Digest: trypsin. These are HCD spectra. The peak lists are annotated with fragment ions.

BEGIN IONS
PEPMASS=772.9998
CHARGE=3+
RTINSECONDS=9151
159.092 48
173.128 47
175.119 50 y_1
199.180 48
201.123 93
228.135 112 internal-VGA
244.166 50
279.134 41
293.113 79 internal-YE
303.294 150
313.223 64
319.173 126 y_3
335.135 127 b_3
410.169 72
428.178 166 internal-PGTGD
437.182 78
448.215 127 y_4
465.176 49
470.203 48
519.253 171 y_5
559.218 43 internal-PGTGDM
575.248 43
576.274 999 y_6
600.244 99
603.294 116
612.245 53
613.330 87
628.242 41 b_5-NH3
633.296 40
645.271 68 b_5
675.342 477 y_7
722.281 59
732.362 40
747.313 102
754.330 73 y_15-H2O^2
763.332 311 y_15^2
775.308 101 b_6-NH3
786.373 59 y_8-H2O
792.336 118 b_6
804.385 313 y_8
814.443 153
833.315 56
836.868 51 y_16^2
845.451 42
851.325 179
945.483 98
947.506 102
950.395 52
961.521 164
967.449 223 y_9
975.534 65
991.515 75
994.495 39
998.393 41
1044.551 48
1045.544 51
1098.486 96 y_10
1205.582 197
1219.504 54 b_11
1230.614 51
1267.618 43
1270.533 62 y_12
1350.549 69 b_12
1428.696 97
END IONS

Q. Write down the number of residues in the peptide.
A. The peptide is 21 residues long.

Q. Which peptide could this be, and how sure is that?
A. YGNYFFPGTGDMYEVGAESGR
Confidence: firm

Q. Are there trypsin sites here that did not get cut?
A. Zero missed sites.

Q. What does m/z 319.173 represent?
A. Peak at m/z 319.173, assigned y_3: the last 3 residues (SGR), charge 1+.